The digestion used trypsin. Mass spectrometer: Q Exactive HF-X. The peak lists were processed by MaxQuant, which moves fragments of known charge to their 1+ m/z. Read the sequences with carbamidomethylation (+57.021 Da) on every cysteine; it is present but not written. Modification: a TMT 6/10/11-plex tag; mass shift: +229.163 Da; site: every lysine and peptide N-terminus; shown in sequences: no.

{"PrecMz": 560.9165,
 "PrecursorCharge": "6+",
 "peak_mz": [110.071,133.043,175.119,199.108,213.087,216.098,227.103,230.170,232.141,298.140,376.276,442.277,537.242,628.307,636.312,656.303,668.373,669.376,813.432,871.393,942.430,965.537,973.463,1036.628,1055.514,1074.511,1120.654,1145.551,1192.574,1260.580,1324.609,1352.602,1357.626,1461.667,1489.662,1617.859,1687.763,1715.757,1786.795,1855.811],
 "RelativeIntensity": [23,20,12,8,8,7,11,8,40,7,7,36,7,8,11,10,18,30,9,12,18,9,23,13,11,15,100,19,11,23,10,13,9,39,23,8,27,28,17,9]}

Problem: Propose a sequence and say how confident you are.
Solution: CEHSQALHCHPEACGPDATCVNRPDGR
Probability: 99%

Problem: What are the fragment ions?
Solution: imm(H) = 110.071 | imm(C(cam)) = 133.043 | y1 = 175.119 | int(PE-CO) = 199.108 | int(PD) = 213.087 | int(SQ) = 216.098 | int(PE) = 227.103 | tag ion = 230.170 | y2 = 232.141 | int(PEA) = 298.140 | a3 = 628.307 | b3 = 656.303 | y7 = 813.432 | b5 = 871.393 | b6 = 942.430 | y8 = 973.463 | b7 = 1055.514 | y9 = 1074.511 | y10 = 1145.551 | b8 = 1192.574 | y11 = 1260.580 | a9 = 1324.609 | b9 = 1352.602 | y12 = 1357.626 | a10 = 1461.667 | b10 = 1489.662 | a12 = 1687.763 | b12 = 1715.757 | b13 = 1786.795

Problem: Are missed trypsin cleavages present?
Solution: Missed cleavages: none.

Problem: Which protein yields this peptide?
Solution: Basement membrane-specific heparan sulfate proteoglycan core protein (HSPG2, P98160), residues 3880 to 3906.

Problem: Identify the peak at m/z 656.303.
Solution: mz=656.303; ion=b3; description=the first 3 residues (CEH), charge 1+

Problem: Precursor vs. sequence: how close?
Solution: Computed m/z 560.9173, giving -1.5 ppm error.